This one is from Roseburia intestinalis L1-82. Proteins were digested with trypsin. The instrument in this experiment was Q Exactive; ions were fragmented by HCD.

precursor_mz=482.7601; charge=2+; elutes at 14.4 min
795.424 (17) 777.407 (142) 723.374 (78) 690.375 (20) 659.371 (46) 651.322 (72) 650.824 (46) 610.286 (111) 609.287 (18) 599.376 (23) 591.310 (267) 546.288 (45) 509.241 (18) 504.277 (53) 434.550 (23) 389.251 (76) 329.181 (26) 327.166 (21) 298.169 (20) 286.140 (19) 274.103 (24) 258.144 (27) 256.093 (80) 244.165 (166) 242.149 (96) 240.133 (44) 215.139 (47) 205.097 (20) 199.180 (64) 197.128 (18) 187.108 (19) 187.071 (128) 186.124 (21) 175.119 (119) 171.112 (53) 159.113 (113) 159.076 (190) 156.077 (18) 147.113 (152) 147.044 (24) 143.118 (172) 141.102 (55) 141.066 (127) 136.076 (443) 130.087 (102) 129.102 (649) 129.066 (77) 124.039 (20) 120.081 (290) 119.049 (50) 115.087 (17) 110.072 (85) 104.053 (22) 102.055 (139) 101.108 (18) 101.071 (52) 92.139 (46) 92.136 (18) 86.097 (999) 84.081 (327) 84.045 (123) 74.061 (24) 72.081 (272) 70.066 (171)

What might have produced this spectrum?
GAILTQM[Oxidation]SK, 0.99

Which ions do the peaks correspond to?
{"immonium T": 74.061, "immonium Q-NH3": 84.045, "immonium K-NH3": 84.081, "immonium L/I": 86.097, "a2+": 101.071, "immonium K": 101.108, "immonium M": 104.053, "b2+": 129.066, "y1-H2O+": 129.102, "y1-NH3+": 130.087, "y1+": 147.113, "b3+": 242.149, "y4+": 509.241, "y5-CH4SO+": 546.288, "y5+": 610.286, "y6-CH4SO+": 659.371, "y6+": 723.374}